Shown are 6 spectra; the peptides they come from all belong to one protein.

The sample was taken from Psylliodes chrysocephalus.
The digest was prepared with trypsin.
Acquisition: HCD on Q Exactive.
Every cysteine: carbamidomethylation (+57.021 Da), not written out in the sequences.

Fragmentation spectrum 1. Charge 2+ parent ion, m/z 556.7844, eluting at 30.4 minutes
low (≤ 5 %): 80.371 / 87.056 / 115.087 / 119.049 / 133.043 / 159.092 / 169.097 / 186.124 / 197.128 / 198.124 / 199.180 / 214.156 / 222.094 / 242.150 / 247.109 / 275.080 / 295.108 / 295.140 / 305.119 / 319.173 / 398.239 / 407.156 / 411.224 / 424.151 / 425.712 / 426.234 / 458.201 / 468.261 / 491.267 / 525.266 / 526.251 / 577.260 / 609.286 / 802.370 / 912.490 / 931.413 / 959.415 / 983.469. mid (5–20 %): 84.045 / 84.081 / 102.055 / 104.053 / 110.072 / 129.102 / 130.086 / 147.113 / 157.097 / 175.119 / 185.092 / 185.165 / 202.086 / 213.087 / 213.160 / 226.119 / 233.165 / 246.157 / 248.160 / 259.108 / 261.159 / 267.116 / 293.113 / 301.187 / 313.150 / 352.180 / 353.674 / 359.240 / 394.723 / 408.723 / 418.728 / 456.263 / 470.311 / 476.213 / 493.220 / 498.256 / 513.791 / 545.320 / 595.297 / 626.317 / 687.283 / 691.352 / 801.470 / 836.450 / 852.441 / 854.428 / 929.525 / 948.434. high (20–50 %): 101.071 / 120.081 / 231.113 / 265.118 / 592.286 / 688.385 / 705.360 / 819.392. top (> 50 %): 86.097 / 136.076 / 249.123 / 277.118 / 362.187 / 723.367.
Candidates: {"EFLPQSYTK": "99%"}
Assignments: 147.113 [y1] | 248.160 [y2] | 411.224 [y3] | 498.256 [y4] | 626.317 [y5] | 723.367 [y6] | 362.187 [y6 2+] | 836.450 [y7] | 418.728 [y7 2+] | 277.118 [b2] | 129.102 [y1-H2O] | 130.086 [y1-NH3] | 609.286 [y5-NH3] | 705.360 [y6-H2O] | 353.674 [y6-NH3 2+] | 259.108 [b2-H2O] | 102.055 [a1] | 249.123 [a2] | 198.124 [int(PQ-CO)] | 226.119 [int(PQ)] | 233.165 [int(FL-CO)] | 247.109 [int(YT-H2O)] | 261.159 [int(FL)] | 265.118 [int(YT)] | 295.140 [int(PQS-H2O)] | 313.150 [int(PQS)] | 426.234 [int(LPQS)] | 476.213 [int(PQSY)] | 577.260 [int(PQSYT)] | 84.045 [E-H2O immonium] | 84.081 [K-NH3 immonium] | 86.097 [L/I immonium] | 101.071 [Q immonium] | 120.081 [F immonium] | 136.076 [Y immonium]
Another precursor seems to contribute: YENCWLAR (2+, m/z 556.25): 175.119 [y1] | 246.157 [y2] | 293.113 [b2] | 359.240 [y3] | 407.156 [b3] | 545.320 [y4] | 819.392 [y6] | 948.434 [y7]

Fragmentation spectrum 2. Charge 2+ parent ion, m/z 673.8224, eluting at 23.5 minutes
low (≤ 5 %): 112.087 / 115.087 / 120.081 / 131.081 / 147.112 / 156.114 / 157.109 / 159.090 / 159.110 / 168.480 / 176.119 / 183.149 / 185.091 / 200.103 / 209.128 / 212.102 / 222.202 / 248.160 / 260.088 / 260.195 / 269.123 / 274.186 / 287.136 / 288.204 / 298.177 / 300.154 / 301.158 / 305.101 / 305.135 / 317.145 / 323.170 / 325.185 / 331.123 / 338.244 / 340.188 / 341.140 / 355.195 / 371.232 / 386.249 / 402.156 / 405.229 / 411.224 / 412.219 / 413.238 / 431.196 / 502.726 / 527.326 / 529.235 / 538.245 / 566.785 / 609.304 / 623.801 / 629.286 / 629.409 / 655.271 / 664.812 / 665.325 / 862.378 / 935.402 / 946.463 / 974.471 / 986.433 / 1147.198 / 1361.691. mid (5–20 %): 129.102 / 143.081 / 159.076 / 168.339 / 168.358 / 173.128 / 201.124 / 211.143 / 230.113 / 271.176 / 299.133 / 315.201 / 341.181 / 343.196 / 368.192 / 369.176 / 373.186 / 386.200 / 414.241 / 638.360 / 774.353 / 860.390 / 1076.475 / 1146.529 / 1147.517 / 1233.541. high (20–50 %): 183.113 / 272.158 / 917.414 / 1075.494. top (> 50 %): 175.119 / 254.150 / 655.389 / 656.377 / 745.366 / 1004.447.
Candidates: {"LSAASGDPNEMVR": "99%"}
Assignments: 175.119 [y1] | 274.186 [y2] | 405.229 [y3] | 745.366 [y6] | 373.186 [y6 2+] | 860.390 [y7] | 917.414 [y8] | 1004.447 [y9] | 502.726 [y9 2+] | 1075.494 [y10] | 538.245 [y10 2+] | 1146.529 [y11] | 1233.541 [y12] | 201.124 [b2] | 272.158 [b3] | 343.196 [b4] | 157.109 [y1-H2O] | 986.433 [y9-H2O] | 529.235 [y10-H2O 2+] | 183.113 [b2-H2O] | 254.150 [b3-H2O] | 325.185 [b4-H2O] | 412.219 [b5-H2O] | 173.128 [a2] | 315.201 [a4] | 664.812 [parent-H2O 2+] | 115.087 [int(AA-CO)] | 131.081 [int(SA-CO)] | 143.081 [int(AA)] | 159.076 [int(SA)] | 212.102 [int(PN)] | 230.113 [int(SAA)] | 260.088 [int(SGD)] | 287.136 [int(AASG)] | 317.145 [int(SAAS)] | 331.123 [int(ASGD)] | 112.087 [R-NH3 immonium]

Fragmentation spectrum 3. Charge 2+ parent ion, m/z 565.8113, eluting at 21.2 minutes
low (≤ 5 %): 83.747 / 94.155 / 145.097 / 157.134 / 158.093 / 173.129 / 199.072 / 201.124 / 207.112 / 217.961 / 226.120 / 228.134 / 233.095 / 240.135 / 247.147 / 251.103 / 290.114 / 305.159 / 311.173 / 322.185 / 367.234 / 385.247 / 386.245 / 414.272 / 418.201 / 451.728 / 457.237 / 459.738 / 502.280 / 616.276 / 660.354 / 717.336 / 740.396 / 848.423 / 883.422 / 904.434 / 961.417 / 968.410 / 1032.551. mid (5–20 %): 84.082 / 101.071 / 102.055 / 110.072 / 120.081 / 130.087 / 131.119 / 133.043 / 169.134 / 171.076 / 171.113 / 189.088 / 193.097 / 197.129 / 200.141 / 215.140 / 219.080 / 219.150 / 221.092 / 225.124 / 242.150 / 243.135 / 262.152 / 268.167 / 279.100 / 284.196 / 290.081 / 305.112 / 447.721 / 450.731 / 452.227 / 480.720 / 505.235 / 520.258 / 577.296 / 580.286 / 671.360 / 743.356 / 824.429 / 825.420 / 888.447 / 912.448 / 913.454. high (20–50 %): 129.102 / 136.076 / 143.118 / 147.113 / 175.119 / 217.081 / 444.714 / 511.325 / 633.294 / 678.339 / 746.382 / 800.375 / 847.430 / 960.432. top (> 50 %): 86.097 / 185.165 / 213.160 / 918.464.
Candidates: {"VLATLQNESR": "99%"}
Assignments: 175.119 [y1] | 262.152 [y2] | 505.235 [y4] | 633.294 [y5] | 746.382 [y6] | 847.430 [y7] | 918.464 [y8] | 459.738 [y8 2+] | 213.160 [b2] | 284.196 [b3] | 385.247 [b4] | 158.093 [y1-NH3] | 616.276 [y5-NH3] | 450.731 [y8-H2O 2+] | 367.234 [b4-H2O] | 185.165 [a2] | 457.237 [int(TLQN)] | 86.097 [L/I immonium] | 101.071 [Q immonium] | 102.055 [E immonium]

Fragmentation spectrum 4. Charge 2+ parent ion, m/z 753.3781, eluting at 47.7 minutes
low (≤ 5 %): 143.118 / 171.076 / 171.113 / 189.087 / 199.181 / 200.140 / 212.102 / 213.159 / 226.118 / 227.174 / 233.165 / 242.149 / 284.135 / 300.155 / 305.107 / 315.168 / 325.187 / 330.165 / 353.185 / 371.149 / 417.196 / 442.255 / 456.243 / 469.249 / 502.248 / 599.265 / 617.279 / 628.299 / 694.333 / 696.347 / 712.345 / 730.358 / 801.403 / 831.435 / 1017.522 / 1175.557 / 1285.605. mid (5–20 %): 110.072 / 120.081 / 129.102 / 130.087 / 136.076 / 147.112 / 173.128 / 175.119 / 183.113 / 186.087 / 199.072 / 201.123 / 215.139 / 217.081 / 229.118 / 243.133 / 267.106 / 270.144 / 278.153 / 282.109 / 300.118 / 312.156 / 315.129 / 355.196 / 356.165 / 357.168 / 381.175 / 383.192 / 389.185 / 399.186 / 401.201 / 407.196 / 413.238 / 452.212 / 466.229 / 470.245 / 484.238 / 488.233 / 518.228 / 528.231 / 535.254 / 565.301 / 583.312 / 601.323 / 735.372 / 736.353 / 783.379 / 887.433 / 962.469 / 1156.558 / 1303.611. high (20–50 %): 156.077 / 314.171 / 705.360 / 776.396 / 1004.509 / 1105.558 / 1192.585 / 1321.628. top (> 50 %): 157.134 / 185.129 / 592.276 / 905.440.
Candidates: {"ALESTVEAIGQEMK": "99%"}
Assignments: 147.112 [y1] | 278.153 [y2] | 407.196 [y3] | 535.254 [y4] | 592.276 [y5] | 705.360 [y6] | 776.396 [y7] | 905.440 [y8] | 1004.509 [y9] | 1105.558 [y10] | 1192.585 [y11] | 1321.628 [y12] | 185.129 [b2] | 314.171 [b3] | 401.201 [b4] | 502.248 [b5] | 601.323 [b6] | 730.358 [b7] | 801.403 [b8] | 129.102 [y1-H2O] | 130.087 [y1-NH3] | 389.185 [y3-H2O] | 518.228 [y4-NH3] | 887.433 [y8-H2O] | 1175.557 [y11-NH3] | 1303.611 [y12-H2O] | 383.192 [b4-H2O] | 484.238 [b5-H2O] | 583.312 [b6-H2O] | 712.345 [b7-H2O] | 157.134 [a2] | 143.118 [int(IG-CO)] | 171.076 [int(ST-H2O)] | 171.113 [int(IG)] | 173.128 [int(TV-CO)] | 183.113 [int(TV-H2O)] | 186.087 [int(GQ)] | 189.087 [int(ST)] | 199.072 [int(ES-H2O)] | 201.123 [int(TV)] | 215.139 [int(LE-CO)] | 217.081 [int(ES)] | 229.118 [int(VE)] | 242.149 [int(AIG)] | 243.133 [int(LE)] | 300.155 [int(VEA)] | 312.156 [int(LES-H2O)] | 315.129 [int(GQE)] | 330.165 [int(LES)] | 413.238 [int(VEAI)] | 417.196 [int(ESTV)]

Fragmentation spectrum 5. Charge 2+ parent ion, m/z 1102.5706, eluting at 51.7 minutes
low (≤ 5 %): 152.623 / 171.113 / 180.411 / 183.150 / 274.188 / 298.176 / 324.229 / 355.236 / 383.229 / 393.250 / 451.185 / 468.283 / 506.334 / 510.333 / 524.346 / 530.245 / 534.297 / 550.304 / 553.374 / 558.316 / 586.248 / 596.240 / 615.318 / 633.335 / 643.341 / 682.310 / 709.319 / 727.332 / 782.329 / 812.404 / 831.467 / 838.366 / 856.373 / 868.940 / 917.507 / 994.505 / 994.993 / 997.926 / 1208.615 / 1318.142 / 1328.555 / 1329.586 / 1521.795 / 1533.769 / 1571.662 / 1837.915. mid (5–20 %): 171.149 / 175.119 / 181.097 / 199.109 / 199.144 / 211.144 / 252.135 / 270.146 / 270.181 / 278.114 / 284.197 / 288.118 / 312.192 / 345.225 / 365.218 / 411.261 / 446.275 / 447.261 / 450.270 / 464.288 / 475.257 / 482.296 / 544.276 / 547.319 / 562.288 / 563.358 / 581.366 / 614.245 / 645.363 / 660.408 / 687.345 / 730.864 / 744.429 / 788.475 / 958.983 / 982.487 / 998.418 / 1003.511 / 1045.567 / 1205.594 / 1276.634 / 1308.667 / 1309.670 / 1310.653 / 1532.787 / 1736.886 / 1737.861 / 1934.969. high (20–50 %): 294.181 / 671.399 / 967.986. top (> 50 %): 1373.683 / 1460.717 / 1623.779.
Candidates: {"VVAPTIYSPACQEQLTTAVR": "99%"}
Assignments: 175.119 [y1] | 274.188 [y2] | 345.225 [y3] | 446.275 [y4] | 547.319 [y5] | 660.408 [y6] | 917.507 [y8] | 1045.567 [y9] | 1205.594 [y10] | 1276.634 [y11] | 1373.683 [y12] | 687.345 [y12 2+] | 1460.717 [y13] | 730.864 [y13 2+] | 1623.779 [y14] | 812.404 [y14 2+] | 868.940 [y15 2+] | 1837.915 [y16] | 1934.969 [y17] | 967.986 [y17 2+] | 1003.511 [y18 2+] | 199.144 [b2] | 270.181 [b3] | 468.283 [b5] | 581.366 [b6] | 744.429 [b7] | 831.467 [b8] | 958.983 [y17-H2O 2+] | 994.505 [y18-H2O 2+] | 994.993 [y18-NH3 2+] | 450.270 [b5-H2O] | 563.358 [b6-H2O] | 171.149 [a2] | 553.374 [a6] | 171.113 [int(VA)] | 181.097 [int(PT-H2O)] | 199.109 [int(PT)] | 252.135 [int(APT-H2O)] | 270.146 [int(APT)] | 294.181 [int(PTI-H2O)] | 312.192 [int(PTI)] | 383.229 [int(APTI)] | 475.257 [int(PTIY)] | 562.288 [int(PTIYS)]

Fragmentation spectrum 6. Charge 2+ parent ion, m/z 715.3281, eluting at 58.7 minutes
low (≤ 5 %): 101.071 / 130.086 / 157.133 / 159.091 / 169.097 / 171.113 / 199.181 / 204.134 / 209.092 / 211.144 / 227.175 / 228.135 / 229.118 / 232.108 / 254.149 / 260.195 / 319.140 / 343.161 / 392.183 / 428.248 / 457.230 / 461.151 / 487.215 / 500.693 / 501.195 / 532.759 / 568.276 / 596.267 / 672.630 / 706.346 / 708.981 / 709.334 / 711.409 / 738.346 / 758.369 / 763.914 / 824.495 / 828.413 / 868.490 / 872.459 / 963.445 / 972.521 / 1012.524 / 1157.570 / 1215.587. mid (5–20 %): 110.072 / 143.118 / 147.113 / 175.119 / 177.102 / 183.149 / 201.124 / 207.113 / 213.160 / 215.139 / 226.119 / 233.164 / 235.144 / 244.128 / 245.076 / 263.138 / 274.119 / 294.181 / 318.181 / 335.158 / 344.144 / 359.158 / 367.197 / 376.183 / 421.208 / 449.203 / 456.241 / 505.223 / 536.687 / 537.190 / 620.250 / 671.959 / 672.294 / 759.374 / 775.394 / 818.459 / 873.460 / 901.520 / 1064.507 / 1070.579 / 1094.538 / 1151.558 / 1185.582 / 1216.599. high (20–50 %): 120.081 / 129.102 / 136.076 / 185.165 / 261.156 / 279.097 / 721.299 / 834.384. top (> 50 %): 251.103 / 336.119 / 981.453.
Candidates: {"DYGLFLTDEDNK": "99%"}
Assignments: 147.113 [y1] | 261.156 [y2] | 376.183 [y3] | 505.223 [y4] | 620.250 [y5] | 721.299 [y6] | 834.384 [y7] | 981.453 [y8] | 1094.538 [y9] | 1151.558 [y10] | 279.097 [b2] | 336.119 [b3] | 449.203 [b4] | 596.267 [b5] | 129.102 [y1-H2O] | 130.086 [y1-NH3] | 244.128 [y2-NH3] | 359.158 [y3-NH3] | 487.215 [y4-H2O] | 963.445 [y8-H2O] | 251.103 [a2] | 421.208 [a4] | 568.276 [a5] | 143.118 [int(GL-CO)] | 171.113 [int(GL)] | 215.139 [int(LT)] | 245.076 [int(DE)] | 318.181 [int(GLF)] | 461.151 [int(TDED)] | 120.081 [F immonium] | 136.076 [Y immonium]

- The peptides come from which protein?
  Talin-2 (PSYICH_LOCUS14856, A0A9P0D632).